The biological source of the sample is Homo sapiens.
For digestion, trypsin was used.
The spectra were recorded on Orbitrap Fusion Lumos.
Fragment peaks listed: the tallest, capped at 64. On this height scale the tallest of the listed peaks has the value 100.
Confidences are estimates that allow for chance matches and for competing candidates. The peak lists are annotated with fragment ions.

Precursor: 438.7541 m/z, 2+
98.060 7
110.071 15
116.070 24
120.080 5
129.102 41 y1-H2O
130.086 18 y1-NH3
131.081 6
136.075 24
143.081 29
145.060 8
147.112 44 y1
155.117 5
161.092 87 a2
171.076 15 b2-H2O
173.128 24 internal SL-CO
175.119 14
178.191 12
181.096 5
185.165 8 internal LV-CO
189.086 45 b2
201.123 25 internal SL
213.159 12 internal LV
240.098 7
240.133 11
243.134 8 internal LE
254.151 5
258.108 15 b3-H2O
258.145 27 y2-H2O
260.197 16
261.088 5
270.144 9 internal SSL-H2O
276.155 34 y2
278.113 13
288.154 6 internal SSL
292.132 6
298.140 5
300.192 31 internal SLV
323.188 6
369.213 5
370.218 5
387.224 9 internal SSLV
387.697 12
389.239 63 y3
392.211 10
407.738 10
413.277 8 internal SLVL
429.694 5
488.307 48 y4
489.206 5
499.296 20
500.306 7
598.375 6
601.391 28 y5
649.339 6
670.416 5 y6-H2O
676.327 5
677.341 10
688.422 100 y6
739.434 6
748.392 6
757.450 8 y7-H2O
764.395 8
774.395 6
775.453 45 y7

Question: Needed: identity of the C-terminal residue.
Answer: Lysine, symbol K.

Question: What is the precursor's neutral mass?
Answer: It comes to 875.494 Da, via (m/z − 1.00728) × 2.

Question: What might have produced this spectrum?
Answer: TSSLVLEK
Match confidence: confident
Other contenders: none found

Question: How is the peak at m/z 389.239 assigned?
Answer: m/z 389.239 is y3: the last 3 residues (LEK), charge 1+.